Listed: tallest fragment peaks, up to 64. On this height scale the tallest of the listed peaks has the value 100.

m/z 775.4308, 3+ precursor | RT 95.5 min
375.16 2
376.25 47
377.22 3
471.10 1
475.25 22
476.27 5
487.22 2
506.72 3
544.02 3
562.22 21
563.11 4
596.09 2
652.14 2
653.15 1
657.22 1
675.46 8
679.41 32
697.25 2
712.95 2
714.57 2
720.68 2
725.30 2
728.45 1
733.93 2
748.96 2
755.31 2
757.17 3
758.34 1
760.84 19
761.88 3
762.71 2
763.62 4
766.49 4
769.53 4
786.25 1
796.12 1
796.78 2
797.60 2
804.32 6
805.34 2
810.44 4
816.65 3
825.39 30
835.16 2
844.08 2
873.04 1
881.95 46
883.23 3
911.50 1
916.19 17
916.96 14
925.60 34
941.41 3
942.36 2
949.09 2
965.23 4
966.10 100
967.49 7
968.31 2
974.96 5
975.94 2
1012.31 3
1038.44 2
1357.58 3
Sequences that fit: {"[+229.1629]-GVTPLLMAC[+57.0215]NAYELSVK[+229.1629]": "high"}
Modified residues: a TMT 6/10/11-plex tag on the N-terminus, carbamidomethylation on C9 and a TMT 6/10/11-plex tag on K17
Formula: C98[13C]8H176N22[15N]2O29S2
Error: +0.9 ppm
Matched intensity: 82%
Cleavages seen: 10 of 16
From protein: SURP and G-patch domain-containing protein 2 (Sugp2, Q8CH09)
Protein positions: 429-445
Species: Mus musculus
Measured neutral mass: 2323.271 Da
Order not fixed by the main ion series: G1-T3, P4-L6, C9-A11
Explained peaks:
376.25  y_1
475.25  y_2
562.22  y_3
675.46  y_4
804.32  y_5
967.49  y_6
487.22  b_3
810.44  b_6
941.41  b_7
506.72  b_8 2+
1357.58  b_11
679.41  b_11 2+
760.84  b_12 2+
825.39  b_13 2+
881.95  b_14 2+
925.60  b_15 2+
974.96  b_16 2+
916.19  b_15-H2O 2+
966.10  b_16-H2O 2+
769.53  precursor-H2O 3+
377.22  y_1 iso1
476.27  y_2 iso1
563.11  y_3 iso1
805.34  y_5 iso1
942.36  b_7 iso1
968.31  y_6 iso1

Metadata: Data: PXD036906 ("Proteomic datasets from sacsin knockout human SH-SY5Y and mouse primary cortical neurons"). Material from Mus musculus was analysed. Digest: trypsin. Peptide fragmentation: CID. Fragment masses are of low resolution, good to about 0.5 m/z.